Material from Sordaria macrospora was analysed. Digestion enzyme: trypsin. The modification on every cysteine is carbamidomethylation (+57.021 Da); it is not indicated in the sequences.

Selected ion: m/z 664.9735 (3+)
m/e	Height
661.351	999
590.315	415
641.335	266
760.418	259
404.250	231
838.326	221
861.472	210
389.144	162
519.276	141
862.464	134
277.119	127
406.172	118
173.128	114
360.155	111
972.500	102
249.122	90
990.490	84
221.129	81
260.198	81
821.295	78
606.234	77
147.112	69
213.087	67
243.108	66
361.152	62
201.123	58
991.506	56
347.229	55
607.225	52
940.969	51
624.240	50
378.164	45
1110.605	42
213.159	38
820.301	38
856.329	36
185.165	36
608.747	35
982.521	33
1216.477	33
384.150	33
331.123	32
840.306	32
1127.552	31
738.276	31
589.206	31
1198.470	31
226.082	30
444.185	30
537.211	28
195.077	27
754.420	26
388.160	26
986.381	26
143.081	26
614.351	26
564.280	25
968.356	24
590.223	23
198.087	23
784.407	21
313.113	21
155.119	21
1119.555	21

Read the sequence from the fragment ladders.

The precursor's neutral mass is 1991.899 Da, given m/z 664.9735 and charge 3+.

The y-ion series, read from the C-terminus, with a start of 19.018 (water plus a proton):
y1 147.112: +128.094 = K
y2 260.198: +113.086 = L/I
y3 347.229: +87.031 = S
y4 404.250: +57.021 = G
y5 519.276: +115.026 = D
y6 590.315: +71.039 = A
y7 661.351: +71.036 = A
y8 760.418: +99.067 = V
y9 861.472: +101.054 = T
MH+ minus the last y ion: 1131.43 = residues left unassigned

In the b series, reading runs from the N-terminus and begins at a proton (1.007):
b2 243.108: +242.101 = a gap that may be N + Q (this step gives no order)
b3 406.172: +163.064 = Y
b4 537.211: +131.039 = M
b5 624.240: +87.029 = S
b7 856.329: +232.089 = a gap that may be M + T (this step gives no order)

Between the cleavages of b 856.329 and y 861.472, by the precursor mass: 276.11 = a gap that may be E + F (this step gives no order)

These singly charged ions give only part of the sequence: {242.101}YMS{232.089}{276.11}TVAADGSLK. Each L may be isoleucine.

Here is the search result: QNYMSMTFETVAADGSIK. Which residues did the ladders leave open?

242.101: QN, 242.102 by calculation
232.089: MT, 232.088 by calculation
276.11: FE, 276.111 by calculation
Whole peptide: calculated 1991.897 Da, measured 1991.899.

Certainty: 99%
Fragment assignments: 661.351 y7 | 590.315 y6 | 760.418 y8 | 404.250 y4 | 838.326 b7-H2O | 861.472 y9 | 389.144 b3-NH3 | 519.276 y5 | 277.119 internal FE | 406.172 b3 | 173.128 internal TV-CO | 360.155 internal TFE-H2O | 972.500 y10-H2O | 249.122 internal TF | 221.129 internal TF-CO | 260.198 y2 | 606.234 b5-H2O | 147.112 y1 | 243.108 b2 | 201.123 internal TV | 347.229 y3 | 607.225 b5-NH3 | 624.240 b5 | 378.164 internal TFE | 856.329 b7 | 1216.477 b10-NH3 | 331.123 internal ADGS | 226.082 b2-NH3 | 537.211 b4 | 388.160 b3-H2O | 986.381 b8-NH3 | 143.081 internal AA | 1119.555 y11-H2O